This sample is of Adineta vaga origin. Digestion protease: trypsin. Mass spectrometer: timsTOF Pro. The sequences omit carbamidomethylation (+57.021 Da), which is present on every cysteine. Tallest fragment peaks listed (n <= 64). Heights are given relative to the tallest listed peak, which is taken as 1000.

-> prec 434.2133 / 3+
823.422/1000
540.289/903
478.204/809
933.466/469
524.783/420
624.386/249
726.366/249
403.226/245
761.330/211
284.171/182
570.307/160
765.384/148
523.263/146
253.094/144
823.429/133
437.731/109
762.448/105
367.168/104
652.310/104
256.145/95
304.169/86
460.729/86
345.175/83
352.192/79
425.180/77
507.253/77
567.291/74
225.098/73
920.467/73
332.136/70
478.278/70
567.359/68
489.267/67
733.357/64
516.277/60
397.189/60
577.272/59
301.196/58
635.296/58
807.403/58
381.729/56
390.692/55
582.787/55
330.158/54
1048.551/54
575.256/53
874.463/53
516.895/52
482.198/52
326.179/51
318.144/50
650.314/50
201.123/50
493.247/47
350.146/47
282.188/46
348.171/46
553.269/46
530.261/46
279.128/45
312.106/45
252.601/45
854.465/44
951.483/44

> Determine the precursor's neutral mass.
Multiplying (m/z − 1.00728) by 3 gives a neutral mass of 1299.618 Da.

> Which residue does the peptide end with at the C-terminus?
Arginine, written R.

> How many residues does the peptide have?
10 residues long.

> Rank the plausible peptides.
#1 HDPQPWHVER (99%)

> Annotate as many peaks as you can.
225.098: a2, 253.094: b2, 279.128: b5-H2O(2+), 332.136: b3-H2O, 350.146: b3, 403.226: y3, 478.204: b4, 523.263: y4-NH3, 540.289: y4, 575.256: b5, 726.366: y5, 761.330: b6, 823.422: y6, 933.466: y7-H2O, 951.483: y7